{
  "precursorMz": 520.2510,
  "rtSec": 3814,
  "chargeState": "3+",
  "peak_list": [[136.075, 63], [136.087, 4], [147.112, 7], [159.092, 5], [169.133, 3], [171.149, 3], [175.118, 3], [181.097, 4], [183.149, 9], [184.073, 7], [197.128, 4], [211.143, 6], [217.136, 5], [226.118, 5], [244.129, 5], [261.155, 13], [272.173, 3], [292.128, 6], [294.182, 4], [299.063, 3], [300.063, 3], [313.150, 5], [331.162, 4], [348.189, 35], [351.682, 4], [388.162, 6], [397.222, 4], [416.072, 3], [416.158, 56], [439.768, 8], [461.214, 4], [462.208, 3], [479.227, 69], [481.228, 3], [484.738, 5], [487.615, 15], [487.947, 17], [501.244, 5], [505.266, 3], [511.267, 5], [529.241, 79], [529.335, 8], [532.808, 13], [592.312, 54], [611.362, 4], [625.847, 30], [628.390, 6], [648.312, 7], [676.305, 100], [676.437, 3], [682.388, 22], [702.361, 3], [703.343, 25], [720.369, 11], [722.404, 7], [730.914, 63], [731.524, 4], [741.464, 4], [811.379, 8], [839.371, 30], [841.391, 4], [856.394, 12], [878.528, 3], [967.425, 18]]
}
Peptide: (fo)-SYHIFYQIMSNK [90%]
Mods: formylation on the N-terminus
Calculated monoisotopic mass: 1557.7286 Da
Mass error: +1.6 ppm
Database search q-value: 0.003
Neutral mass: 1557.731 Da
Residues whose order the peaks leave open: S1-H3
Marked peaks: immonium Y at 136.075, y1 at 147.112, y2-NH3 at 244.129, y2 at 261.155, YQ internal at 292.128, y3-NH3 at 331.162, y3 at 348.189, y6-H2O²⁺ at 351.682, a3 at 388.162, b3 at 416.158, y4-H2O at 461.214, y4 at 479.227, a4 at 501.244, b4 at 529.241, y5 at 592.312, a5 at 648.312, b5 at 676.305, y6-H2O at 702.361, y6-NH3 at 703.343, y6 at 720.369, a6 at 811.379, b6 at 839.371, b7 at 967.425

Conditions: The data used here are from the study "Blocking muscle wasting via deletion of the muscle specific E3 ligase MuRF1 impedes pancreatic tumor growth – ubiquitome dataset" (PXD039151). The specimen is from Mus musculus. The digesting enzyme was trypsin. Fragmentation: HCD; instrument: Orbitrap Fusion Lumos.